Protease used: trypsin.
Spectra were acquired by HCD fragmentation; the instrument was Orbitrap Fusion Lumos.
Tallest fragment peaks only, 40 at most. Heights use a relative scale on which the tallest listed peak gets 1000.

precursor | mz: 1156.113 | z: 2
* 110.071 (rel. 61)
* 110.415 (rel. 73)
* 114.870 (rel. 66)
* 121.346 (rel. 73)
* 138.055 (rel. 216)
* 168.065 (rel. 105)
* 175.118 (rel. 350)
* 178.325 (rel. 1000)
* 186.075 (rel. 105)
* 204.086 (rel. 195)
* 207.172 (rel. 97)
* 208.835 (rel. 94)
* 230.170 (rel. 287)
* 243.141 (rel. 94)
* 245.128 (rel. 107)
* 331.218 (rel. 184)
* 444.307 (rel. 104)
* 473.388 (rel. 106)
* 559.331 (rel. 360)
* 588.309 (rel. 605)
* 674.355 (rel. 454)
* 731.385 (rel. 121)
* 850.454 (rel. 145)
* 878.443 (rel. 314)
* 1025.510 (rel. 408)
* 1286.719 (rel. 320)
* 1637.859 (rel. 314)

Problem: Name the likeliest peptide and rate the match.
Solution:
* (tmt)-TLDDGFFPFIILDAINDR, 99%

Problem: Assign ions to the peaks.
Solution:
  175.118 y1
  588.309 y5
  1286.719 y11
  1637.859 y14
  331.218 b1
  444.307 b2
  559.331 b3
  674.355 b4
  731.385 b5
  878.443 b6
  1025.510 b7
  850.454 a6
  245.128 internal FP
  230.170 cleaved tag

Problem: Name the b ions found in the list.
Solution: b1, b2, b3, b4, b5, b6 and b7.

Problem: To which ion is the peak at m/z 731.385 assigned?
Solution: Peak at m/z 731.385, assigned b5: the first 5 residues (TLDDG), charge 1+.

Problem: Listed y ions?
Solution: y1, y5, y11 and y14.

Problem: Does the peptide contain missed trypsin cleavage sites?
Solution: It has none.